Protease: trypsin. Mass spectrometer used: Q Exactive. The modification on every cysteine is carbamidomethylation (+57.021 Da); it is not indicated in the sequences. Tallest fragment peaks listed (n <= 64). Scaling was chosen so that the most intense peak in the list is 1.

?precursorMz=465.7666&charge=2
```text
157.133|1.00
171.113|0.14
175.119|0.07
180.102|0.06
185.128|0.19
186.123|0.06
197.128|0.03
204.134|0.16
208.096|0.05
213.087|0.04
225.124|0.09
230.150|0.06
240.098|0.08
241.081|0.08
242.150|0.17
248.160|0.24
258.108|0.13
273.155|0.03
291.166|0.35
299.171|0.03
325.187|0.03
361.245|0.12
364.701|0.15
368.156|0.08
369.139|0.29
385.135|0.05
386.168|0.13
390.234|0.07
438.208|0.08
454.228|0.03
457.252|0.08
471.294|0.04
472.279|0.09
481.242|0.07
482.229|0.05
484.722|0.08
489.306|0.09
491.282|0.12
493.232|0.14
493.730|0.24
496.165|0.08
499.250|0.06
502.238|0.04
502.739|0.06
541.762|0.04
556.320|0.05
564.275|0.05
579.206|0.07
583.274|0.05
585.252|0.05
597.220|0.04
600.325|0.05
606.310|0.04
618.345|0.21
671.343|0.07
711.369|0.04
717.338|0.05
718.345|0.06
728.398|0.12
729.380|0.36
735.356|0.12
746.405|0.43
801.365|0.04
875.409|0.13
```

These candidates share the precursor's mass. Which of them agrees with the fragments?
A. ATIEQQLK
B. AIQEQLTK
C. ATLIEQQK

The answer is B, AIQEQLTK. Totals of matched b and y ions: 1 for A, 6 for B and 0 for C.

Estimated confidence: very strong, 99%
Interpreted peaks:
mz,ion
157.133,a2
185.128,b2
230.150,y2-18
240.098,int. QE-18
242.150,int. IQ
248.160,y2
258.108,int. QE
361.245,y3
364.701,y6-18^2
368.156,int. QEQ-18
386.168,int. QEQ
457.252,precursor-17^2
471.294,y4-18
472.279,y4-17
489.306,y4
499.250,int. IQEQ
618.345,y5
728.398,y6-18
729.380,y6-17
746.405,y6